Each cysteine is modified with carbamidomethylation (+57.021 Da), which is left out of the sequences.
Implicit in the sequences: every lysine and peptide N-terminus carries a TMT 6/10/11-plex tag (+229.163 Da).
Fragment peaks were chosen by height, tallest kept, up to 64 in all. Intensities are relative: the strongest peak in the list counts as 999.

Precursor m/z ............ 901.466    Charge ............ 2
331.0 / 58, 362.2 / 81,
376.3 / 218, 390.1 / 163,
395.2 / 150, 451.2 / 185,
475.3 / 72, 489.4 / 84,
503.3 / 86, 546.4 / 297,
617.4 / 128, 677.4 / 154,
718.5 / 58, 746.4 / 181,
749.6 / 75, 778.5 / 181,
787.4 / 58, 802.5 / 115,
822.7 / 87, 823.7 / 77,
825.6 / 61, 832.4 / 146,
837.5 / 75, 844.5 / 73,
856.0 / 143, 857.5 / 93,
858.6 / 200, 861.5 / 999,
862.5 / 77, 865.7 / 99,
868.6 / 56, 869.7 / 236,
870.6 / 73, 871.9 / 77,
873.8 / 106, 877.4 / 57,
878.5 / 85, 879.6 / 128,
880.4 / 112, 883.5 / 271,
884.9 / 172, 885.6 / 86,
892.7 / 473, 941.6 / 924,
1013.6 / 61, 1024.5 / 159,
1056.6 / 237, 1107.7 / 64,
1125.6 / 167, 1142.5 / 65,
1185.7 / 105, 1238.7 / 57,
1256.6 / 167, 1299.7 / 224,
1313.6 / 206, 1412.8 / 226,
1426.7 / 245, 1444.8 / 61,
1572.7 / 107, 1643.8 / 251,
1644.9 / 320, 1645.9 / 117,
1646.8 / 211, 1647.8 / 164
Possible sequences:
1. CLNEDYTMGLK | 0.99
Mods: only the fixed ones; Molecular formula: C72[13C]8H130N16[15N]2O24S2; Calculated monoisotopic mass: 1800.9156 Da; Share of listed intensity explained: 58%; Backbone bonds with an ion: 10 of 10; Source protein: Spindle and kinetochore-associated protein 3 (SKA3, Q8IX90); Taxon: Homo sapiens; Specificity: one end was not made by the enzyme; Order taken from the database: none
Identified fragments: 376.3 (y1); 489.4 (y2); 546.4 (y3); 677.4 (y4); 778.5 (y5); 941.6 (y6); 1056.6 (y7); 1185.7 (y8); 1299.7 (y9); 1412.8 (y10); 390.1 (b1); 503.3 (b2); 617.4 (b3); 746.4 (b4); 861.5 (b5); 1024.5 (b6); 1125.6 (b7); 1256.6 (b8); 1313.6 (b9); 1426.7 (b10); 844.5 (b5-NH3); 1107.7 (b7-H2O); 1238.7 (b8-H2O); 362.2 (a1); 475.3 (a2); 718.5 (a4); 892.7 (precursor-H2O^2); 862.5 (b5 isotope)

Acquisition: Species of origin: Homo sapiens. Sample conditions: run type: fraction series; strain: Jurkat; material: cells; health: T-cell acute lymphoblastic leukemia cell line; time: 4 hours; tmt channels: vehicle (DMSO) x3, ALV1 1 µM, ALV2 1 µM; fraction: 22. Digestion of the proteins employed trypsin. Instrument = Orbitrap Fusion Lumos; fragmentation = CID. The fragment scans are low resolution (about ±0.5 m/z).